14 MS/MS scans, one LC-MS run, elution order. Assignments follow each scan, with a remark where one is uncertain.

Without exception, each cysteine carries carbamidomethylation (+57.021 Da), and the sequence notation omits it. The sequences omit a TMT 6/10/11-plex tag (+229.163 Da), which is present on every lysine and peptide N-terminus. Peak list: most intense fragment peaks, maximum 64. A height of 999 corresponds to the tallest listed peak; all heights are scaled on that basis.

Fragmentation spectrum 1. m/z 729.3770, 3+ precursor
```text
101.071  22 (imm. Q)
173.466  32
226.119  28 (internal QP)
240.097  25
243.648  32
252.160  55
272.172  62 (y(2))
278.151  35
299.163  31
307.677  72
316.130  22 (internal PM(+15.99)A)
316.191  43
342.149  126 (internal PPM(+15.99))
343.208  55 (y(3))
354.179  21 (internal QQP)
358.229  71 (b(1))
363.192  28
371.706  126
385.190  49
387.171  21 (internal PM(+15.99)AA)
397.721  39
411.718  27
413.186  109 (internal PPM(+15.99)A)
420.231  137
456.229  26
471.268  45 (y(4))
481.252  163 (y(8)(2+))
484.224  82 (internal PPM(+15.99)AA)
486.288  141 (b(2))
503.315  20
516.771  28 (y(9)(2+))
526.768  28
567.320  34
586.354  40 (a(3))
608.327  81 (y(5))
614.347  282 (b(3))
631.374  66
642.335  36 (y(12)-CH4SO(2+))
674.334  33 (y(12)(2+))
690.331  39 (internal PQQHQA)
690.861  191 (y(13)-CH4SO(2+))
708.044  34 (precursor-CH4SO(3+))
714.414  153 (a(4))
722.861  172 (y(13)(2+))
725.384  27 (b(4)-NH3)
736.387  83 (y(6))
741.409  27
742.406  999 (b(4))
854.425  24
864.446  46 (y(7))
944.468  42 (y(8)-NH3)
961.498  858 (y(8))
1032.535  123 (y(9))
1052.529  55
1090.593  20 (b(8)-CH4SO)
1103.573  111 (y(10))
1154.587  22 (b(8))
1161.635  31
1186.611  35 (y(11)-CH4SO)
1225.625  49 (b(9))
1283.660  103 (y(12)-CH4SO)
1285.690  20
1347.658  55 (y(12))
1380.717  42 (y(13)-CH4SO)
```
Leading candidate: QQQQPPM(+15.99)AAPQQHQAPR (prob. 99%)
Calculated monoisotopic mass: 2185.1014 Da; Cleavages seen: 14 of 16; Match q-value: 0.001; Source protein: Transmembrane protein (CHLRE_09g405250v5, A0A2K3DF75); Residues: 78-94; Order not fixed by the main ion series: P6-M7, P16-R17

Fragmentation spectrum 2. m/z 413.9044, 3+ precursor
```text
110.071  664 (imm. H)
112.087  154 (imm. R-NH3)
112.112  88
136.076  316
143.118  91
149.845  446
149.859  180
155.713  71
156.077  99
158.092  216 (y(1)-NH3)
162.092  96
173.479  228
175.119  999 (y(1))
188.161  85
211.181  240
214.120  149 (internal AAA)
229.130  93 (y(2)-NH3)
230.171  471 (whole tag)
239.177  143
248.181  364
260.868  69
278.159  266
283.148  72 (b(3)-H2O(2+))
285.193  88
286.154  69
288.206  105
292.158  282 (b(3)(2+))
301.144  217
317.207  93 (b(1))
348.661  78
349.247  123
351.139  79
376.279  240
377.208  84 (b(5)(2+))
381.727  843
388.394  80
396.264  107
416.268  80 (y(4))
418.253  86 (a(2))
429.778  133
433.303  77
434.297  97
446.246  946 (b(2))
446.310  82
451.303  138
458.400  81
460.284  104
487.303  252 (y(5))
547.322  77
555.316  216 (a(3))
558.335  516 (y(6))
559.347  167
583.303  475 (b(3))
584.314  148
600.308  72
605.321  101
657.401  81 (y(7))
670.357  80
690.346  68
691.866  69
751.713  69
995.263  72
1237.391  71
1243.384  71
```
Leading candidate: SEHVAAAVAR (prob. 85%)
Calculated monoisotopic mass: 1238.6934 Da; Cleavages seen: 7 of 9; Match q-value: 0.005; Source protein: Protein ROOT HAIR DEFECTIVE 3 homolog (CHLRE_10g439600v5, A0A2K3DAF4); Residues: 455-464; Order not fixed by the main ion series: A7-A9

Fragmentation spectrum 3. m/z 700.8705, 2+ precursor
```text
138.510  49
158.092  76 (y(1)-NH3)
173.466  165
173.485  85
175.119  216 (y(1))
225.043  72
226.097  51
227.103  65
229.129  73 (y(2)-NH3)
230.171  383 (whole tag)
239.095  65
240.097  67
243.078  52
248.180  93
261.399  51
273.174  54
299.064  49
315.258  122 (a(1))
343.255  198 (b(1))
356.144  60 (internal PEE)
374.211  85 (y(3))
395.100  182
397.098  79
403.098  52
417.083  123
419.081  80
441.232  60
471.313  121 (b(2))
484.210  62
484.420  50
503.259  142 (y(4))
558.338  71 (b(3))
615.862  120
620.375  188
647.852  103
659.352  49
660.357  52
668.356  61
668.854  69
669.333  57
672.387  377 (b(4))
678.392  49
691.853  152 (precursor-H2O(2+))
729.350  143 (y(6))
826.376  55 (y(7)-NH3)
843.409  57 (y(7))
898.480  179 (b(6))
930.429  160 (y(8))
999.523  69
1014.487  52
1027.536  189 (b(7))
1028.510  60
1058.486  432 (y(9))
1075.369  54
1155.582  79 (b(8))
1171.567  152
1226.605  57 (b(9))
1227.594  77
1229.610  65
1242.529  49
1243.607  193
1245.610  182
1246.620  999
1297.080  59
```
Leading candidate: IQSNPEEQAR (prob. 98%)
Calculated monoisotopic mass: 1399.7258 Da; Cleavages seen: 8 of 9; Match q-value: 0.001; Source protein: PPM-type phosphatase domain-containing protein (CHLRE_10g454450v5, A0A2K3DBF3); Residues: 171-180; Order not fixed by the main ion series: P5-E6

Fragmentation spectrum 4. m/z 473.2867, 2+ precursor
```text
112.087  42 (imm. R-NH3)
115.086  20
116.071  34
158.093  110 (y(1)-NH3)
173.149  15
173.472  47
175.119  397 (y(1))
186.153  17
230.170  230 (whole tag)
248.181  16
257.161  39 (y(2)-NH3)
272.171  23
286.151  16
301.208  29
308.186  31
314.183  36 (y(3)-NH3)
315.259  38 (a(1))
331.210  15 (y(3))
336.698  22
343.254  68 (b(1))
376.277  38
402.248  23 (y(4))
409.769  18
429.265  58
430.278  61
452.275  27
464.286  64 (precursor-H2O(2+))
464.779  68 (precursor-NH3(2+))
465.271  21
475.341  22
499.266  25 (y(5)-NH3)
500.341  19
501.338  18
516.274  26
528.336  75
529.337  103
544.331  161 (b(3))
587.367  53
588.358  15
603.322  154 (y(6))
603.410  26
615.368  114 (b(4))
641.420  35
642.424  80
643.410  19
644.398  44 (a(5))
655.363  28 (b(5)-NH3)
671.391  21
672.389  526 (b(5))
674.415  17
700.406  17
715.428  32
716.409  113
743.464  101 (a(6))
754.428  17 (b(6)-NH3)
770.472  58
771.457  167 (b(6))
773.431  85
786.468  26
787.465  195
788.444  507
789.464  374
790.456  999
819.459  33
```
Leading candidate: LSNAGVR (prob. 90%)
Calculated monoisotopic mass: 944.5606 Da; Cleavages seen: 5 of 6; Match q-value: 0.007; Source protein: Uncharacterized protein (CHLRE_07g313900v5, A0A2K3DII5); Residues: 896-902; Order not fixed by the main ion series: S2-N3

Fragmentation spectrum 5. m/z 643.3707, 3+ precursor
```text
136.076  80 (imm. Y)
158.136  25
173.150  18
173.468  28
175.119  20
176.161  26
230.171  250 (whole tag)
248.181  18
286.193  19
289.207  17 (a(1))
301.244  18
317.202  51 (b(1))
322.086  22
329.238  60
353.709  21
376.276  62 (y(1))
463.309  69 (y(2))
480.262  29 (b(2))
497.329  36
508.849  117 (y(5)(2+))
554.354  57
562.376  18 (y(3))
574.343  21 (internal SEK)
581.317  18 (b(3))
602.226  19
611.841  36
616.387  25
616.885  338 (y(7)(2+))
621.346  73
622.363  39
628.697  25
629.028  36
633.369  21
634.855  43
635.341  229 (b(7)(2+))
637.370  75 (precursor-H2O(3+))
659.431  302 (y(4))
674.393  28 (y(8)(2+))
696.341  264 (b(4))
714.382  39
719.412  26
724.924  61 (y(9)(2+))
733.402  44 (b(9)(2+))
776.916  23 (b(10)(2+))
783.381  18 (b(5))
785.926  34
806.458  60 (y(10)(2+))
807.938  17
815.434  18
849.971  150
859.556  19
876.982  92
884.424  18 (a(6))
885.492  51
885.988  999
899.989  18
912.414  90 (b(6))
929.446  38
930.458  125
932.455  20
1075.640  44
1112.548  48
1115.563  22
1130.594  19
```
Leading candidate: SYTDSEKPVSK (prob. 99%)
Calculated monoisotopic mass: 1927.0871 Da; Cleavages seen: 10 of 10; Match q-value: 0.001; Source protein: Dolichyl-diphosphooligosaccharide--protein glycosyltransferase subunit 1 (CHLRE_12g523300v5, A0A2K3D477); Residues: 170-180; Order not fixed by the main ion series: none

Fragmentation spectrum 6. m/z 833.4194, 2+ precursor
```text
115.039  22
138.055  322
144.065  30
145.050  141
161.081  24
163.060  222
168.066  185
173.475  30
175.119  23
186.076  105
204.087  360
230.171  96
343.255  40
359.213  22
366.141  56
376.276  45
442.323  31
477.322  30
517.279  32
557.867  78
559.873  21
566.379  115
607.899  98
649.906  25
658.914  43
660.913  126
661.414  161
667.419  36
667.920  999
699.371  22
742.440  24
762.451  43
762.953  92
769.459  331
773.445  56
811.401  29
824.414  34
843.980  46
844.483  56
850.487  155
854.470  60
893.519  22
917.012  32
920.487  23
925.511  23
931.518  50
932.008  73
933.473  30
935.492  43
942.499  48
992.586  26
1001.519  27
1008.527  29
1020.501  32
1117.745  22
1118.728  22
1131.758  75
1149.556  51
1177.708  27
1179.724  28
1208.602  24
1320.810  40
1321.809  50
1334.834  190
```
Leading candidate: no peptide assigned

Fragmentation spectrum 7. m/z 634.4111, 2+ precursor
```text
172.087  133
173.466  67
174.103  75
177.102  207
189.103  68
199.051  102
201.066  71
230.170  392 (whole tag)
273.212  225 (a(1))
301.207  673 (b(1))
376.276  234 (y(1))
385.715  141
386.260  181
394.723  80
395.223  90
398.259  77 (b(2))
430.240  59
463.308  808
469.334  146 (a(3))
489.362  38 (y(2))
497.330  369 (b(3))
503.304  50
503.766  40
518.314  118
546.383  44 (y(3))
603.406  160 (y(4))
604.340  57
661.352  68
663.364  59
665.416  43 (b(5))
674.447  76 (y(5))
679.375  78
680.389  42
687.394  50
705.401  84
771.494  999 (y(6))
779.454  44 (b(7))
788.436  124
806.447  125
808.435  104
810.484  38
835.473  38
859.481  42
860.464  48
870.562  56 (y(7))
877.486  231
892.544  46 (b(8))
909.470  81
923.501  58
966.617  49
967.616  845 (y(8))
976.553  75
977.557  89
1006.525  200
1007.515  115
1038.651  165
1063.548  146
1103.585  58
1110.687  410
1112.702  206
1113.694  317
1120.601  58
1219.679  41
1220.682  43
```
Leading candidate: APVPAGGLK (prob. 99%)
Calculated monoisotopic mass: 1266.8066 Da; Cleavages seen: 8 of 8; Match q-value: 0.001; Source protein: Fibrocystin-L (CHLRE_10g436800v5, A0A2K3DA82); Residues: 337-345; Order not fixed by the main ion series: none

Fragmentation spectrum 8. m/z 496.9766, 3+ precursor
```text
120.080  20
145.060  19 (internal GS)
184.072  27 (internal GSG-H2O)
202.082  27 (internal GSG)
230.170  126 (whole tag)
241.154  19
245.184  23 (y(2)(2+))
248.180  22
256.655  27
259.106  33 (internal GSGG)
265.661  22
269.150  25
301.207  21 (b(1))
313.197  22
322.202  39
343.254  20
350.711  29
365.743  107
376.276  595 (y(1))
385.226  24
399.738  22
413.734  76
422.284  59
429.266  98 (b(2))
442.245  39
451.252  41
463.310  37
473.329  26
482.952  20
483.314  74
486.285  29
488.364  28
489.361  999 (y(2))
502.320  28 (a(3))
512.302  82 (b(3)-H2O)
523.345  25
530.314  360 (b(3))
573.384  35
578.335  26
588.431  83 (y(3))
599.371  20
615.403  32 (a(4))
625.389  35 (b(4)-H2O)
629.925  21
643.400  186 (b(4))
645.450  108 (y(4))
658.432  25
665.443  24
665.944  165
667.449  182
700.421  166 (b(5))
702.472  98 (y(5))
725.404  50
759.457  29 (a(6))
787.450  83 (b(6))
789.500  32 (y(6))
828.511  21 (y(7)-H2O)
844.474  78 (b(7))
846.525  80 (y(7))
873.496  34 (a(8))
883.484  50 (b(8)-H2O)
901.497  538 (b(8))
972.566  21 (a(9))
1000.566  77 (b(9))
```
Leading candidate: AQTLGSGGVLK (prob. 99%)
Calculated monoisotopic mass: 1487.9077 Da; Cleavages seen: 10 of 10; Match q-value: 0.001; Source protein: Uncharacterized protein (CHLRE_12g532850v5, A0A2K3D4Y6); Residues: 602-612; Order not fixed by the main ion series: none

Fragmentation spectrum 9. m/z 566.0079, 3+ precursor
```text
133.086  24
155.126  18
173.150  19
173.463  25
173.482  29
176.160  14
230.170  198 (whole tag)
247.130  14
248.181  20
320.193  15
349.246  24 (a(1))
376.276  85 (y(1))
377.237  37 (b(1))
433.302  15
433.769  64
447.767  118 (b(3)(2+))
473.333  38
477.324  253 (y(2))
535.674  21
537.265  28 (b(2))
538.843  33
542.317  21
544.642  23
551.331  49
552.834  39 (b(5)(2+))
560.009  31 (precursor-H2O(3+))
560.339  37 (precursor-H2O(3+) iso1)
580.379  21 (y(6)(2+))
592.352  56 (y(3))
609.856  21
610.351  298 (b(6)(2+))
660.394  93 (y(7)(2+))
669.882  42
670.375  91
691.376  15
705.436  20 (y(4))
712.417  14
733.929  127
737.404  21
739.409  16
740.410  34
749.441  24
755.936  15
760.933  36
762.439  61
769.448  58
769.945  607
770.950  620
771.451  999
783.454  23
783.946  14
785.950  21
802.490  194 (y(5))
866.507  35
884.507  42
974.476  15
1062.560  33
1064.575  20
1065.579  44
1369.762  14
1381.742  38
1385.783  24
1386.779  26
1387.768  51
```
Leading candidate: FCKPLDTK (prob. 99%)
Calculated monoisotopic mass: 1694.9998 Da; Cleavages seen: 7 of 7; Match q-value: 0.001; Source protein: 1-deoxy-D-xylulose-5-phosphate synthase (dxs, O81954); Residues: 632-639; Order not fixed by the main ion series: none

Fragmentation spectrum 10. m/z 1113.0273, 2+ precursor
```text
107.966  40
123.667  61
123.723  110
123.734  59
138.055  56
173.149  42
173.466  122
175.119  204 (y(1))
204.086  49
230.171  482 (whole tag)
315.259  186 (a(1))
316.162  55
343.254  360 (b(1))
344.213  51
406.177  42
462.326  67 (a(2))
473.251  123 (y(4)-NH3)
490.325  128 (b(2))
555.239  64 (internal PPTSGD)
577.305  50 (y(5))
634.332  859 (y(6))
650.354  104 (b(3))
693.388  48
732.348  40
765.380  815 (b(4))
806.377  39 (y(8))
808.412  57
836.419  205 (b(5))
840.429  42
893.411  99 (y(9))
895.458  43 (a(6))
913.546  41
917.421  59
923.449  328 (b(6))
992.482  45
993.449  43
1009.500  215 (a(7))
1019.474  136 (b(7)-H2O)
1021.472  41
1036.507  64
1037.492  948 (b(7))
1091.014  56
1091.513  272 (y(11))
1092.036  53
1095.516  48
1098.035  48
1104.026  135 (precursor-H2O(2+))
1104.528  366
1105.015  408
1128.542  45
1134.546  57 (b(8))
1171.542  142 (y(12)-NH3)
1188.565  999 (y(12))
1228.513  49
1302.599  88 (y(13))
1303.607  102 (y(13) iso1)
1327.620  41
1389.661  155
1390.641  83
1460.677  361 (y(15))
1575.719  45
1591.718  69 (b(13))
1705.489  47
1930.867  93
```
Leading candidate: LFCDASNPPTSGDGSPAFR (prob. 99%)
Calculated monoisotopic mass: 2224.0422 Da; Cleavages seen: 13 of 18; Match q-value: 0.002; Source protein: Uncharacterized protein (CHLRE_01g001400v5, A8JD49); Residues: 569-587; Order not fixed by the main ion series: P9-T10, G12-D13, S15-F18

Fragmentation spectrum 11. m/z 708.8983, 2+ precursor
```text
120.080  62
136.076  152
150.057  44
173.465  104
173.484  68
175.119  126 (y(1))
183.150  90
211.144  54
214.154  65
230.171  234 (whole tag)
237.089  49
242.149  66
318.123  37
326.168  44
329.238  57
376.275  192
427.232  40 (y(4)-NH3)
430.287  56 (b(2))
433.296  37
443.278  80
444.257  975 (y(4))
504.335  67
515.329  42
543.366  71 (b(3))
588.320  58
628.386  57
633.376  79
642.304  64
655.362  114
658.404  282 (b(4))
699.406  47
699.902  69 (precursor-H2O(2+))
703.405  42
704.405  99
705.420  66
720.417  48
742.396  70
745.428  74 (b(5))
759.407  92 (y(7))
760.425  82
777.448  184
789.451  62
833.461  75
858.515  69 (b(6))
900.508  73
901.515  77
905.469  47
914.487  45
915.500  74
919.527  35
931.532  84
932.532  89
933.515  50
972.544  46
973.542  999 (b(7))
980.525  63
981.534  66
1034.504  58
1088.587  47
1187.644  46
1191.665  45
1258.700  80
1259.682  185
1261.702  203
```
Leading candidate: SLLDSLDPATR (prob. 85%)
Calculated monoisotopic mass: 1415.7823 Da; Cleavages seen: 7 of 10; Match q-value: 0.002; Source protein: Bms1-type G domain-containing protein (CHLRE_10g445600v5, A0A2K3DAU6); Residues: 850-860; Order not fixed by the main ion series: S1-L2, P8-T10

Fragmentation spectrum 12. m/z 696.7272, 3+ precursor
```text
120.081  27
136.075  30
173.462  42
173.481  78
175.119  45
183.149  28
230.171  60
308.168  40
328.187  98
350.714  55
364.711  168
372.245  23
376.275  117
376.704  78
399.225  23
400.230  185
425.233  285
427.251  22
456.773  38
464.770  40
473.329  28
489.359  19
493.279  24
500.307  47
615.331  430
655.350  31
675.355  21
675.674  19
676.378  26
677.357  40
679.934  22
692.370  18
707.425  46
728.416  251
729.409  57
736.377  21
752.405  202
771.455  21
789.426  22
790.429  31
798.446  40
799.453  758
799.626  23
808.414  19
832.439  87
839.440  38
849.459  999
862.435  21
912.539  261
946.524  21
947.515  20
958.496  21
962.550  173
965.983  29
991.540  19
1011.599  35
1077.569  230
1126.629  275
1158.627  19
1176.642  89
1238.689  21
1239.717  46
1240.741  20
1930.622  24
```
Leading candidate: no peptide assigned

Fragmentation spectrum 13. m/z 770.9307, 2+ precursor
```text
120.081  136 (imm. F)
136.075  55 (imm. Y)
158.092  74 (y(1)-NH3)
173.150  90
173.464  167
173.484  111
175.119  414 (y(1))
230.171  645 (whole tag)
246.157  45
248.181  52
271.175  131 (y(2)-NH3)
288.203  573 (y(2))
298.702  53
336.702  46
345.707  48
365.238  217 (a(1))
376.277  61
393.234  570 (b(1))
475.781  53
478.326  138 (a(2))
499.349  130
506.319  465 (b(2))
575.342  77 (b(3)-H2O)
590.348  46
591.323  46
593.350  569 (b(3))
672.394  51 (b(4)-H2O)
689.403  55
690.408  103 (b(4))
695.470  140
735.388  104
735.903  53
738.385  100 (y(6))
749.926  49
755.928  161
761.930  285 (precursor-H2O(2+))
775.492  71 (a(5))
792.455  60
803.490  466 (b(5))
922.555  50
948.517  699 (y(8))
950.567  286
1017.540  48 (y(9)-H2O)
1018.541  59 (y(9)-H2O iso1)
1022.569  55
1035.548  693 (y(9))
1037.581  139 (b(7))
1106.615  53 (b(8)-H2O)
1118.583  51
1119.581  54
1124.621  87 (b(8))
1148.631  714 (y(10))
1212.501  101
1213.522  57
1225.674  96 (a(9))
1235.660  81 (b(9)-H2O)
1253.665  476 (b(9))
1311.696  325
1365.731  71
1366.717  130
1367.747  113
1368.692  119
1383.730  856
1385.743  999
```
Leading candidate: YLSPIFSSELR (prob. 99%)
Calculated monoisotopic mass: 1539.8500 Da; Cleavages seen: 9 of 10; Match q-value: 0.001; Source protein: C-type lectin domain-containing protein (CHLRE_06g309951v5, A0A2K3DRP3); Residues: 5873-5883; Order not fixed by the main ion series: F6-S7

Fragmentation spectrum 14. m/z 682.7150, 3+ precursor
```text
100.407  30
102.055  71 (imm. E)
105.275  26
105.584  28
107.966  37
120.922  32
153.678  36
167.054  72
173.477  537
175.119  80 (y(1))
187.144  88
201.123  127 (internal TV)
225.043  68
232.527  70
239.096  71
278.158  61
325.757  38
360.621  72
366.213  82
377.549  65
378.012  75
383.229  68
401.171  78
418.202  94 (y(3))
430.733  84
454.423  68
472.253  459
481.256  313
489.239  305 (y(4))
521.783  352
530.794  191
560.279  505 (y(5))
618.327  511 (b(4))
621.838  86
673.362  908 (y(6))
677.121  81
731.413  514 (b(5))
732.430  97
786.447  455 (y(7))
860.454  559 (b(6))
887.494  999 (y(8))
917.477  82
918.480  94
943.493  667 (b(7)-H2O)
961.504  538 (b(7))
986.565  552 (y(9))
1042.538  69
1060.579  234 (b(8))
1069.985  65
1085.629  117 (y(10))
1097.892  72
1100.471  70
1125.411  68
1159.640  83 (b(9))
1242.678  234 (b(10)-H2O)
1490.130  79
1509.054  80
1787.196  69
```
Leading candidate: ATSELETVVTIIAANER (prob. 99%)
Calculated monoisotopic mass: 2045.1207 Da; Cleavages seen: 12 of 16; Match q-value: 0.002; Source protein: LMBR1-like membrane protein (CHLRE_10g453100v5, A0A2K3DBA5); Residues: 196-212; Order not fixed by the main ion series: A1-E4, N15-E16

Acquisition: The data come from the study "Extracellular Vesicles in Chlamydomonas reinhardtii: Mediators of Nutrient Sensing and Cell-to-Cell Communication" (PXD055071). The sample material stems from Chlamydomonas reinhardtii. Sample conditions: material: extracellular vesicles from culture medium. The proteins were cleaved with trypsin. The instrument in this experiment was Orbitrap Fusion; ions were fragmented by HCD.